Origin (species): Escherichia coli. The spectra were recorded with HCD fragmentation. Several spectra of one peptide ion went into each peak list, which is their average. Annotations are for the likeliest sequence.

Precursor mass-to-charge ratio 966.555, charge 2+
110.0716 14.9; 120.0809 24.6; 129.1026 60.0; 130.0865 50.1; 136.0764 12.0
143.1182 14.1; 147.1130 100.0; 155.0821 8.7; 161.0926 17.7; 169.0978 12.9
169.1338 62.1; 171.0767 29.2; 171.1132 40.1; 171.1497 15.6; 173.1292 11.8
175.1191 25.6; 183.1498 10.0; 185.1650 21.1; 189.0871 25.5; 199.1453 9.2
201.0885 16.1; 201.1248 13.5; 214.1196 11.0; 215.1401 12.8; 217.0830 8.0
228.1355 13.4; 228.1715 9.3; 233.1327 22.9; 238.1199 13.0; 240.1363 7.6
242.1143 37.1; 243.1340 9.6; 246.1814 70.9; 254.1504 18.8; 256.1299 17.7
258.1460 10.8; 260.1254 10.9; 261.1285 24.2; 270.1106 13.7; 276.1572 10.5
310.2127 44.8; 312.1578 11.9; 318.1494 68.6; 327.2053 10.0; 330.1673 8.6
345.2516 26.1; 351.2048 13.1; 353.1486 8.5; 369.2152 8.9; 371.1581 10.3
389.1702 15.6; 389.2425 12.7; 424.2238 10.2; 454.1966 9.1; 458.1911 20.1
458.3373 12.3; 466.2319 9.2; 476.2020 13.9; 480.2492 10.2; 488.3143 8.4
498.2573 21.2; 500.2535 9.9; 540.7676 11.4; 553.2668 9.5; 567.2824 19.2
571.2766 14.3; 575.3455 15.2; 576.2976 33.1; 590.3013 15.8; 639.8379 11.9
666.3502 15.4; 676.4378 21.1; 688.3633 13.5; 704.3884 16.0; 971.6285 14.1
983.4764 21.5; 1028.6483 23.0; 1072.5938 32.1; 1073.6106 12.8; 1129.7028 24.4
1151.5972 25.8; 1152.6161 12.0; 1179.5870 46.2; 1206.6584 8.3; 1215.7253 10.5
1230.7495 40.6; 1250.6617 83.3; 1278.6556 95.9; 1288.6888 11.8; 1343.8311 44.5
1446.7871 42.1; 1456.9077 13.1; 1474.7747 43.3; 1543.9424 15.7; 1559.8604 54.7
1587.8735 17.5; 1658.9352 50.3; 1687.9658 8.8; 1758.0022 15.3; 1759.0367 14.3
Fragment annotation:
| m/z | ion |
|---|---|
| 161.0926 | a2 |
| 169.0978 | y1 |
| 171.0767 | b2-H2O |
| 189.0871 | b2 |
| 242.1143 | b3-H2O |
| 260.1254 | b3 |
| 371.1581 | b4-H2O |
| 389.1702 | b4 |
| 458.1911 | b5-H2O |
| 476.2020 | b5 |
| 571.2766 | b6-H2O |
| 676.4378 | y6 |
| 971.6285 | y9 |
| 1028.6483 | y10 |
| 1129.7028 | y11 |
| 1230.7495 | y12 |
| 1343.8311 | y13 |
| 1456.9077 | y14 |
| 1543.9424 | y15 |
Rank 1: TSAESILTTGPVVPVIVVK, carrying a sodium ion in place of a proton (+21.982 Da) at an undetermined site (confidence 0.99)
Protein's organism: Escherichia coli